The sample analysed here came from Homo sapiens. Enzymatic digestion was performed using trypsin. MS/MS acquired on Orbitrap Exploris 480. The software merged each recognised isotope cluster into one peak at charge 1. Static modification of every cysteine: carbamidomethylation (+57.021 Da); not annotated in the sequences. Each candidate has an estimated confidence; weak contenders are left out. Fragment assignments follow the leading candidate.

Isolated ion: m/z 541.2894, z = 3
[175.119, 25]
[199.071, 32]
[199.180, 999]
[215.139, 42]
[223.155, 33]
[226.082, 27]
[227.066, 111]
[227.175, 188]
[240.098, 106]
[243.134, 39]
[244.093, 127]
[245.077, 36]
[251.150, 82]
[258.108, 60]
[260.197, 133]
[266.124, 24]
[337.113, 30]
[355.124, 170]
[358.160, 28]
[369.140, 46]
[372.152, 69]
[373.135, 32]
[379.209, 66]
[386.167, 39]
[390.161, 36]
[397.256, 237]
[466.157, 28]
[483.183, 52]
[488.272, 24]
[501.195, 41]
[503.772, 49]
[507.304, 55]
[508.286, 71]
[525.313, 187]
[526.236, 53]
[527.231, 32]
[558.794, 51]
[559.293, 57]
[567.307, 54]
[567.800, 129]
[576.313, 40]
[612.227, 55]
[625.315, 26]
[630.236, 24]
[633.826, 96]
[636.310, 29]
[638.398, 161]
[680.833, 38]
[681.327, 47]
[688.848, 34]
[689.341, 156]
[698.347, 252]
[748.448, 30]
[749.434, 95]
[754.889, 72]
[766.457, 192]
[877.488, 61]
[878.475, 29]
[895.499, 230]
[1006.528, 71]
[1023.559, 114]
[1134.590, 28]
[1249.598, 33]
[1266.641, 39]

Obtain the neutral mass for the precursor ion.
Evaluating 3 × (m/z − 1.00728) gives 1620.846 Da.

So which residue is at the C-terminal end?
Lysine, i.e. K.

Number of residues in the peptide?
Length: 13 residues.

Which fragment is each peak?
260.197: y2 +LK
397.256: y3 +H
525.313: y4 +Q
638.398: y5 +I
766.457: y6 +Q
895.499: y7 +E
1023.559: y8 +Q
576.313: y9(2+) +Q
1266.641: y10 +D
633.826: y10(2+)
698.347: y11(2+) +Q[Deamidated]
754.889: y12(2+) +I
227.175: b2 +LI
507.304: y4-18
508.286: y4-17
749.434: y6-17
877.488: y7-18
878.475: y7-17
1006.528: y8-17
503.772: y8-17(2+)
1134.590: y9-17
567.307: y9-18(2+)
567.800: y9-17(2+)
625.315: y10-17(2+)
689.341: y11-18(2+)
199.180: a2
215.139: int. IQ[Deamidated]-28
223.155: int. HL-28
240.098: int. QE-18
243.134: int. IQ[Deamidated]
244.093: int. DQ
245.077: int. Q[Deamidated]D
251.150: int. HL
258.108: int. QE
266.124: int. QH
358.160: int. IQ[Deamidated]D
372.152: int. DQQ
373.135: int. Q[Deamidated]DQ
379.209: int. IQH
386.167: int. QQE
501.195: int. Q[Deamidated]DQQ

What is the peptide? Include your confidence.
LIQ[Deamidated]DQQEQIQHLK, 99%

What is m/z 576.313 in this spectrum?
m/z 576.313 represents y9(2+), namely the last 9 residues (QQEQIQHLK), charge 2+.

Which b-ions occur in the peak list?
b2.